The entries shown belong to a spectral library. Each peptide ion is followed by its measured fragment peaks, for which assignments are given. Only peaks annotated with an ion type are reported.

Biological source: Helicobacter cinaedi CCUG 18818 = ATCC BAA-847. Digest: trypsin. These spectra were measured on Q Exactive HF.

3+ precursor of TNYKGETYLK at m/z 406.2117
<peaks>
129.102   100 "y1-H2O"
130.086   40 "y1-NH3"
136.076   88 "immonium Y"
147.112   59 "y1"
260.197   36 "y2"
265.117   12 "int. TY"
423.260   13 "y3"
524.308   23 "y4"
692.359   16 "y6-H2O"
710.369   76 "y6"
</peaks>
Conf.: firm